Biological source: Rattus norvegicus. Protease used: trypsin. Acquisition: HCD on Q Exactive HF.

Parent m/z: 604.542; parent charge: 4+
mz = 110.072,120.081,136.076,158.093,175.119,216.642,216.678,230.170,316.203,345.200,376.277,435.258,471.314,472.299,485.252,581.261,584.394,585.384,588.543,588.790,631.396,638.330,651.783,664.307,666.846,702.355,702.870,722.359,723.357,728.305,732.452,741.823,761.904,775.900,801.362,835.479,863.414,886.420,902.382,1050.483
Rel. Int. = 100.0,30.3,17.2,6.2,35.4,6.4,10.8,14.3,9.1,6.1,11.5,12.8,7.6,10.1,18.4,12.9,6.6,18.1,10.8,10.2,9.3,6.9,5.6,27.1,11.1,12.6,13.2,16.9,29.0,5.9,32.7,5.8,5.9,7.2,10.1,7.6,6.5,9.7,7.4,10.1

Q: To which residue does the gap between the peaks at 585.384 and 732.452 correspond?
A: Here the gap is 147.068, a match for phenylalanine (F) with its residue mass of 147.068.

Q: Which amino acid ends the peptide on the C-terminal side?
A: R (arginine).

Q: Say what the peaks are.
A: {"y(1) +R": 175.119, "y(5)": 728.305, "b(2) +[TMT6plex]-IE": 472.299, "b(3) +L": 585.384, "b(4) +F": 732.452, "b(5)^2 +H": 435.258, "b(8)^2 +YQD": 638.330, "b(9)^2 +G": 666.846, "b(10)^2 +A": 702.355, "b(11)^2 +F": 775.900, "y(1)-17": 158.093, "y(5)-64": 664.307, "y(6)-64": 801.362, "precursor-64^4": 588.543, "immonium H": 110.072, "immonium F": 120.081, "immonium Y": 136.076, "whole tag": 230.170, "precursor-64^4 13C": 588.790}

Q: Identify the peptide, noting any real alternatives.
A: [TMT6plex]-IELFHYQDGAFHM[Oxidation]QYDR (firm)

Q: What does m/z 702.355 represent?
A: m/z 702.355 is identified as b(10)^2, representing the first 10 residues (IELFHYQDGA), charge 2+.

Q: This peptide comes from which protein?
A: Protein disulfide-isomerase A5 (Pdia5, Q5I0H9), residues 106 to 122.